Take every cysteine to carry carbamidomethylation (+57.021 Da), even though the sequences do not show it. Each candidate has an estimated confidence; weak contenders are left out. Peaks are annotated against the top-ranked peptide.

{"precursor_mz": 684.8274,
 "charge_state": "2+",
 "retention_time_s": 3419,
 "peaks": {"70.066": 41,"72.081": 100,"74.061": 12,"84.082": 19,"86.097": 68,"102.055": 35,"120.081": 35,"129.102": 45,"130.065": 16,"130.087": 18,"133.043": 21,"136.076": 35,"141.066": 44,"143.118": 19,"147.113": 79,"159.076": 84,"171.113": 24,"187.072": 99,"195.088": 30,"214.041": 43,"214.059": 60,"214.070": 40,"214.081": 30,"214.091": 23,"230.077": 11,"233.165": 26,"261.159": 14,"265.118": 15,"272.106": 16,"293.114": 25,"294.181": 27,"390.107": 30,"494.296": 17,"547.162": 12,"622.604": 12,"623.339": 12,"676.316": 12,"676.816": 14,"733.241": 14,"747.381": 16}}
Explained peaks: 147.113 = y1 +K, 294.181 = y2 +F, 494.296 = y4 +SL, 623.339 = y5 +E, 230.077 = b2 +ND, 390.107 = b3 +C, 129.102 = y1-18, 130.087 = y1-17, 676.316 = parent-17^2, 84.082 = imm(K-17), 86.097 = imm(L/I), 102.055 = imm(E), 120.081 = imm(F), 133.043 = imm(C(cam)), 676.816 = parent-17^2 isotope
Peptide call: NDCKIDESLFK (99%)
Calculated monoisotopic mass: 1367.6391 Da
Precursor mass error: +0.8 ppm
Intensity explained: 34%
Cleavages seen: 6 of 10
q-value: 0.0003
Neutral mass: 1367.640 Da
Order taken from the database: N1-D2, K4-D6, S8-L9

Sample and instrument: The sample originates from Cryptococcus neoformans VNI. The sample: strain: clinical isolate 2807 (VNI); material: cytoplasmic protein extract of yeast cells; medium: minimal medium. Proteins were subjected to digestion with trypsin. Which instrument? Q Exactive HF.